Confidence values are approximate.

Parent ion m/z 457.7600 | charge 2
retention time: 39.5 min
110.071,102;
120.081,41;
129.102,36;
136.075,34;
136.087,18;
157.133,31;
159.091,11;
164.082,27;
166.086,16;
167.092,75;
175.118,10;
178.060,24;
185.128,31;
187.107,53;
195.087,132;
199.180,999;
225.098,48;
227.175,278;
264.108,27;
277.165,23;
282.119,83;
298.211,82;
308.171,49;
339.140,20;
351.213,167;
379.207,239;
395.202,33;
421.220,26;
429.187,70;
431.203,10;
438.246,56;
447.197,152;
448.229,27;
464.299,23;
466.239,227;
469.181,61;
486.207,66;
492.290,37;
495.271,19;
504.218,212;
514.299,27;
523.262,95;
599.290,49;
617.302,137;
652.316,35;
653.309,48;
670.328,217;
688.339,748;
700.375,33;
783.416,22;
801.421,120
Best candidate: IIALGHSGF (99%)
Calculated monoisotopic mass: 913.5022 Da
Precursor mass error: +3.6 ppm
Protein match: 5'-nucleotidase (NT5E, P21589)
Protein positions: 215-223
Precursor neutral mass: 913.505 Da
Labelled peaks: imm H = 110.071 | imm F = 120.081 | int(IA-CO) = 157.133 | y1 = 166.086 | int(GH-CO) = 167.092 | int(IA) = 185.128 | int(GH) = 195.087 | a2 = 199.180 | int(HS) = 225.098 | b2 = 227.175 | int(GHS-H2O) = 264.108 | int(GHS) = 282.119 | b3 = 298.211 | int(LGH) = 308.171 | int(GHSG) = 339.140 | int(ALGH) = 379.207 | int(LGHS) = 395.202 | y4-H2O = 429.187 | y4 = 447.197 | y5-H2O = 486.207 | y5 = 504.218 | y6-H2O = 599.290 | y6 = 617.302 | y7-H2O = 670.328 | y7 = 688.339 | y8-H2O = 783.416 | y8 = 801.421

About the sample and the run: The sample originates from Homo sapiens. The experiment used HCD for fragmentation.